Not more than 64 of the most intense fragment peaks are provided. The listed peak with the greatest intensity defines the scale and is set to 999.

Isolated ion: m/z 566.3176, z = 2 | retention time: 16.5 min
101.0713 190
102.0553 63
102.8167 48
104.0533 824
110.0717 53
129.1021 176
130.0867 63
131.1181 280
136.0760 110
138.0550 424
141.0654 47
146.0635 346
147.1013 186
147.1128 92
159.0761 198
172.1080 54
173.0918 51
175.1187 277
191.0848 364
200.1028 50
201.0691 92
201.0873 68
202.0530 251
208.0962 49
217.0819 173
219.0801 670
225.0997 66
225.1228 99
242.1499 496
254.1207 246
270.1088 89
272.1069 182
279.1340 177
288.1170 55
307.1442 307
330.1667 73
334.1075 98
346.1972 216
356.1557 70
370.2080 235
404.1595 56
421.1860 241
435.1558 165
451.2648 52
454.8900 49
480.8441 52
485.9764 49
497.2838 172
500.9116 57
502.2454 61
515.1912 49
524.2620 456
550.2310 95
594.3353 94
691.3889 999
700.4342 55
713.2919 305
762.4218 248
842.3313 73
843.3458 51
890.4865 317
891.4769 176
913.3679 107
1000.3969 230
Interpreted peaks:
immonium Q	101.0713
y1	175.1187
b2-NH3	225.1228
b2	242.1499
y6^2+	346.1972
b3	370.2080
y4	497.2838
y5	594.3353
y6	691.3889
y7	762.4218
y8	890.4865
Best candidate: LQQAPPPPQR
How sure: 99%
PTMs: none; Theoretical neutral mass: 1130.6196 Da; Intensity explained: 28%; Bond coverage: 6 of 9; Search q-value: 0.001; Stretches of unproven order: L1-Q2, P7-Q9

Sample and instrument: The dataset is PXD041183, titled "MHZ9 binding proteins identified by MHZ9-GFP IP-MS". Sample from Oryza sativa. The sample: material: etiolated seedlings; treatment: ethylene; dose: 10 μL/L; time: 8 h ethylene, 2-day-old seedlings; extract: GFP-Trap immunoprecipitation. The protease here was trypsin. Acquisition instrument: Q Exactive.